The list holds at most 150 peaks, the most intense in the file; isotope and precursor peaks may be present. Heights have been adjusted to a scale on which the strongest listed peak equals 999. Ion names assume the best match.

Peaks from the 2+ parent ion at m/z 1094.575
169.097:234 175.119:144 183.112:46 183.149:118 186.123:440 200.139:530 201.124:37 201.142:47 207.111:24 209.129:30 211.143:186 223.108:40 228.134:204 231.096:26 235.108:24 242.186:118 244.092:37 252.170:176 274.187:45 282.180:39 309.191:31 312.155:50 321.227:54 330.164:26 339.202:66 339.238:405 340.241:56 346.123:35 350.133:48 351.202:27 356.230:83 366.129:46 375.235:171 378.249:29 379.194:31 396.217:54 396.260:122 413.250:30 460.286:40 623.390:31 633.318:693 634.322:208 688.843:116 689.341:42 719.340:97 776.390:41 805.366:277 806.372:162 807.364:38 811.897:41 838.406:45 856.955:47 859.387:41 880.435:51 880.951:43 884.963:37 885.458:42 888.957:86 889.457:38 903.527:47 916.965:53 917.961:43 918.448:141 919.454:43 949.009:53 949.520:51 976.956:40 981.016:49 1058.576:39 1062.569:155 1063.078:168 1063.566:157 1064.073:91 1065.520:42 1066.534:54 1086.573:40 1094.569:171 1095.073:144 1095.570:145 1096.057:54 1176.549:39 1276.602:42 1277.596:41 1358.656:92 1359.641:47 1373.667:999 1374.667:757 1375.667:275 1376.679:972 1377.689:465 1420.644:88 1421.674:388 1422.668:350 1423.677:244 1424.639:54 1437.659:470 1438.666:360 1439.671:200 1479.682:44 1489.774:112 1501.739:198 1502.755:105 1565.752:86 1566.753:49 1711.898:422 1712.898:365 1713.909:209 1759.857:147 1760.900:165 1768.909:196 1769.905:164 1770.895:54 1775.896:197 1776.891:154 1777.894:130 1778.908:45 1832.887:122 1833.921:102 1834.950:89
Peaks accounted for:
ion	m/z
y12-CH4SO	1373.667
y12-CH4SO M+1	1374.667
y5	633.318
a2	200.139
y12	1437.659
y15-CH4SO	1711.898
int PIK	339.238
y15-CH4SO M+1	1712.898
y12 M+1	1438.666
y7	805.366
y12-CH4SO M+2	1375.667
y15-CH4SO M+2	1713.909
y5 M+1	634.322
b2	228.134
y12 M+2	1439.671
y15	1775.896
precursor++	1094.569
y3	375.235
precursor-CH4SO++ M+1	1063.078
y7 M+1	806.372
precursor-CH4SO++	1062.569
y15 M+1	1776.891
precursor++ M+2	1095.570
y1	175.119
precursor++ M+1	1095.073
y8	918.448
y15 M+2	1777.894
int LK[+57.0215]P	396.260
y12++	719.340
y12-NH3	1420.644
y13	1565.752
int PIK M+1	340.241
y16-CH4SO++	949.009
int ETV-H2O	312.155
y13 M+1	1566.753
y16++	981.016
a2 M+1	201.142
y2	274.187
y15 M+3	1778.908
y8 M+1	919.454
y9	1065.520
y10-NH3	1176.549
b5	623.390
b3	413.250
int ETV	330.164
Rank 1: NLK[+57.0215]PIKPM[+15.9949]QFLGDEETVR, probability 60%; else NLKPIK[+57.0215]PM[+15.9949]QFLGDEETVR, probability 10%; else something unlisted, probability 30%
The doubt is over which residue is modified.
Neutral mass: 2187.135 Da

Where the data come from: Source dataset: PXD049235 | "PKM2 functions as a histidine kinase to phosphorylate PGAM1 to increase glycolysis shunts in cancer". Species of origin: Homo sapiens. Experimental condition: strain: A549; material: cells; extract: PGAM1 immunoprecipitate, in-gel digest. Cleavage enzyme: trypsin. Data were collected with HCD fragmentation on Q Exactive HF.